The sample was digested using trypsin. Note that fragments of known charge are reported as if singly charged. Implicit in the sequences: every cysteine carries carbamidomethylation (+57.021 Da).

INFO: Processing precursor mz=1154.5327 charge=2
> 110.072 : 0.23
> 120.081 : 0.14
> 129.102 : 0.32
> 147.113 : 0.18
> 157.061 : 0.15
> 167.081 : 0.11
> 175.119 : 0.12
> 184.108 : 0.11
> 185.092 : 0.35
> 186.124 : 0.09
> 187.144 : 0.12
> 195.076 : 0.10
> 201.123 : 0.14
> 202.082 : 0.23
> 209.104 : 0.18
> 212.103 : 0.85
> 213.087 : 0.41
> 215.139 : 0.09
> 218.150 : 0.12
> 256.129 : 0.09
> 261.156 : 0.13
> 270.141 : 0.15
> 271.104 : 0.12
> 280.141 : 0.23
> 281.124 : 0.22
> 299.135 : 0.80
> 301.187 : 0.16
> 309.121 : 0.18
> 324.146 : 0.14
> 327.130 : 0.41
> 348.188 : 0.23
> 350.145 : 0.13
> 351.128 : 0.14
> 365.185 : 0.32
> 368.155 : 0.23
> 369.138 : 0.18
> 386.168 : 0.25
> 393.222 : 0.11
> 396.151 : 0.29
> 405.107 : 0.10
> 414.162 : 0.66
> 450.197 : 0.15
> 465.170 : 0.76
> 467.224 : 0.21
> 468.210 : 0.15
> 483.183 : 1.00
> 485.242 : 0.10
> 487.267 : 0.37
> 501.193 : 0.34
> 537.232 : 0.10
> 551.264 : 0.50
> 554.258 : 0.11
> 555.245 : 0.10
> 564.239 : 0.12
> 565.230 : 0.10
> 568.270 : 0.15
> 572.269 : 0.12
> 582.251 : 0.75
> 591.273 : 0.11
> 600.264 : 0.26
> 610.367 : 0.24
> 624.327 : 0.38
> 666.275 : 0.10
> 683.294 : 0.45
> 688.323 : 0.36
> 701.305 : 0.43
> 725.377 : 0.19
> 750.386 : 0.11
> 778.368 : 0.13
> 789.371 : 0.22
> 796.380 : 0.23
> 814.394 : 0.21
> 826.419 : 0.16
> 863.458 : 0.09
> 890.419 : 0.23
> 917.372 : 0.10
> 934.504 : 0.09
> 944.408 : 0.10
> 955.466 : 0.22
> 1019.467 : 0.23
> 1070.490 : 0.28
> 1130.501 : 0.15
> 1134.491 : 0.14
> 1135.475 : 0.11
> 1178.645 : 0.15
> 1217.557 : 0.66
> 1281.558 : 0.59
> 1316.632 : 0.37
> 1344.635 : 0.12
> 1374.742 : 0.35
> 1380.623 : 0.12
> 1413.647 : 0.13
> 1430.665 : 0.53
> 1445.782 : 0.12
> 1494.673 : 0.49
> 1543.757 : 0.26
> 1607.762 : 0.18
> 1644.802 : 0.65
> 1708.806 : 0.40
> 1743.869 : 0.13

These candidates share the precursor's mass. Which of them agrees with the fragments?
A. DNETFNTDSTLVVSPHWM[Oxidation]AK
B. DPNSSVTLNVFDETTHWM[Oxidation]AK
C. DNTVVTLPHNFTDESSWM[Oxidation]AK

B - DPNSSVTLNVFDETTHWM[Oxidation]AK. Matched b and y ions stand at 5 for A, 21 for B and 6 for C.

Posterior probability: 99%
Fragment ions: 110.072 [imm(H)] | 120.081 [imm(F)] | 129.102 [y1-18] | 147.113 [y1] | 184.108 [int PN-28] | 185.092 [a2] | 187.144 [int TL-28] | 195.076 [b2-18] | 201.123 [y2-17] | 202.082 [int NS] | 212.103 [int PN] | 213.087 [b2] | 215.139 [int TL] | 218.150 [y2] | 299.135 [a3] | 301.187 [y3-64] | 309.121 [b3-18] | 324.146 [int HW] | 327.130 [b3] | 365.185 [y3] | 386.168 [a4] | 396.151 [b4-18] | 414.162 [b4] | 483.183 [b5-18] | 487.267 [y4-64] | 501.193 [b5] | 551.264 [y4] | 572.269 [a6] | 582.251 [b6-18] | 600.264 [b6] | 624.327 [y5-64] | 683.294 [b7-18] | 688.323 [y5] | 701.305 [b7] | 725.377 [y6-64] | 789.371 [y6] | 796.380 [b8-18] | 814.394 [b8] | 826.419 [y7-64] | 890.419 [y7] | 955.466 [y8-64] | 1019.467 [y8] | 1070.490 [y9-64] | 1134.491 [y9] | 1217.557 [y10-64] | 1281.558 [y10] | 1316.632 [y11-64] | 1380.623 [y11] | 1430.665 [y12-64] | 1494.673 [y12] | 1543.757 [y13-64] | 1607.762 [y13] | 1644.802 [y14-64] | 1708.806 [y14] | 1743.869 [y15-64]